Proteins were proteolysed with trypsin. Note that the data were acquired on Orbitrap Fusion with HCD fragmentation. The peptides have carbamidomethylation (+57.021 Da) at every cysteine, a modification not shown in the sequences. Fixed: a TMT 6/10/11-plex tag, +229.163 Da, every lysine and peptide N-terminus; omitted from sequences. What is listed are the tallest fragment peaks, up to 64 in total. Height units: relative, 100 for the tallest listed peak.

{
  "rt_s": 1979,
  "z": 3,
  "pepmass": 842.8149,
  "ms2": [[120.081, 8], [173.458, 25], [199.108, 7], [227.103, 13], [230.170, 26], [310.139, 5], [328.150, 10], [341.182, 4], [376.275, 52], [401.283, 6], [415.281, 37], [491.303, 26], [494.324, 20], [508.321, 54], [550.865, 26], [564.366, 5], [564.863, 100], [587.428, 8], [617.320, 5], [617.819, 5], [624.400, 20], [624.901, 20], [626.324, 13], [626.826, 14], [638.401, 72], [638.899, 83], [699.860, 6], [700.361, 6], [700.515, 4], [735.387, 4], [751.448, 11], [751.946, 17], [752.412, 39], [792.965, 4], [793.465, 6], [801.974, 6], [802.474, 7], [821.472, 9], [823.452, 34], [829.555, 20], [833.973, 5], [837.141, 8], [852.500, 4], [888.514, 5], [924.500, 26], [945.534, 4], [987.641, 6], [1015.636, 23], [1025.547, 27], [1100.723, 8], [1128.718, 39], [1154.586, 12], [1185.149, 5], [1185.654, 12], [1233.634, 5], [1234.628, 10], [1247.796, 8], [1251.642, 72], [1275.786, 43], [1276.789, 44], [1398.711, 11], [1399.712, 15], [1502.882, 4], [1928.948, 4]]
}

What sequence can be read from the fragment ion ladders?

The uncharged mass of the precursor at m/z 842.8149 (3+) is 2525.423 Da.

Reading the y ions from the C-terminus, with water plus a proton (19.018) as the start:
y1 376.275: +357.257 = K(+229.16)
y2 491.303: +115.028 = D
y4 752.412: +261.109 = a mass that would fit F + N
y5 823.452: +71.040 = A
y6 924.500: +101.048 = T
y7 1025.547: +101.047 = T
y8 1154.586: +129.039 = E
y9 1251.642: +97.056 = P
y10 1398.711: +147.069 = F
MH+ - last y ion: 1127.72 = a gap (residues unknown)

Reading from the N-terminal end, the b series starts at a proton (1.007):
b1 587.428: +586.421 = K(+229.16) with the terminal +229.16
b2 700.515: +113.087 = L/I
b3 829.555: +129.040 = E
b4 1015.636: +186.081 = W
b5 1128.718: +113.082 = L/I
b6 1275.786: +147.068 = F

The steps fix KLEWLFPETTA[gap 261.109]DK, where a mass stands for residues that they leave open. L stands for leucine or isoleucine, which have the same mass.

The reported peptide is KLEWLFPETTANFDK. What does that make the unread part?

The gap of 261.109 is NF, calculated 261.111.
Its calculated mass is 2525.414 Da, and the precursor gives 2525.423.

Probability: 0.99
Peaks accounted for: b5^2+ at 564.863; b6^2+ iso1 at 638.899; b6^2+ at 638.401; y9 at 1251.642; b4^2+ at 508.321; y1 at 376.275; b6 iso1 at 1276.789; b6 at 1275.786; b5 at 1128.718; y4 at 752.412; b3^2+ at 415.281; y5 at 823.452; y7 at 1025.547; y2 at 491.303; whole tag at 230.170; y6 at 924.500; b4 at 1015.636; b3 at 829.555; b8^2+ iso1 at 751.946; y10 iso1 at 1399.712; y9^2+ iso1 at 626.826; y9^2+ at 626.324; internal PE at 227.103; y8 at 1154.586; b8^2+ at 751.448; y10 at 1398.711; internal PET at 328.150; a5 at 1100.723; b1 at 587.428; immonium F at 120.081; a6 at 1247.796; p-NH3^3+ at 837.141; b9^2+ iso1 at 802.474; internal PE-CO at 199.108; b9^2+ at 801.974; a4 at 987.641; b9-H2O^2+ iso1 at 793.465; y10^2+ iso1 at 700.361; y10^2+ at 699.860; y9-H2O^2+ iso1 at 617.819; internal PET-H2O at 310.139; y9-H2O^2+ at 617.320; y9-H2O at 1233.634; b10^2+ at 852.500; b2 at 700.515; y4-NH3 at 735.387; b9-H2O^2+ at 792.965